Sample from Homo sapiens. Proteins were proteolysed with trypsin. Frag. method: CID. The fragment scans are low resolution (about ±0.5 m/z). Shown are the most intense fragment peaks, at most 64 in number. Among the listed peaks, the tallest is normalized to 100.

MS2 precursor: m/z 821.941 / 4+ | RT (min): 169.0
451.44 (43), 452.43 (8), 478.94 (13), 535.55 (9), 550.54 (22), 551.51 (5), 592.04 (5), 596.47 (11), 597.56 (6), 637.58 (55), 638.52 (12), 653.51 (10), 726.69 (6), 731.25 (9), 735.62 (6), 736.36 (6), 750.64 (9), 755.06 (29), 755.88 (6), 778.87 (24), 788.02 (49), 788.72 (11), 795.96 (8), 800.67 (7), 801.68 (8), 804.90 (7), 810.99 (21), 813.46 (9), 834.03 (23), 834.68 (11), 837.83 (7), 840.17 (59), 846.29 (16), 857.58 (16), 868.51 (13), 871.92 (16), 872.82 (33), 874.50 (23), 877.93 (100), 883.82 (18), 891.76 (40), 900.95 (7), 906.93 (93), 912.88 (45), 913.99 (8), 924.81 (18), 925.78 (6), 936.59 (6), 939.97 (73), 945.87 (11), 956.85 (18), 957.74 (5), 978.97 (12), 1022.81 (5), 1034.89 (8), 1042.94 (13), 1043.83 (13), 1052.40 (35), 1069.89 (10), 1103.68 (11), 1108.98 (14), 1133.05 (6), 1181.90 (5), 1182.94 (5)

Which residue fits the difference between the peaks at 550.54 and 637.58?
The peaks are 87.04 apart, matching serine (S) with residue mass 87.03.

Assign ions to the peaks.
451.44: y1
452.43: b1
535.55: b6^2
550.54: y2
551.51: y2 M+1
637.58: y3
638.52: y3 M+1
735.62: y11^2
750.64: y4
755.06: b16^3
857.58: b4
883.82: b20^3
912.88: b21^3
924.81: y6
925.78: y6 M+1
978.97: y15^2
1034.89: b14^2
1052.40: y16^2
1108.98: y17^2

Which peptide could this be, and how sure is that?
(+304.21)-FFEEVLLFEDELHDHGVSSLSVK(+304.21) (confidence 0.99)

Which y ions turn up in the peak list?
y1, y2, y3, y4, y6, y11, y15, y16 and y17.

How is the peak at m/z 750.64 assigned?
m/z 750.64, ion y4, the last 4 residues (LSVK), charge 1+.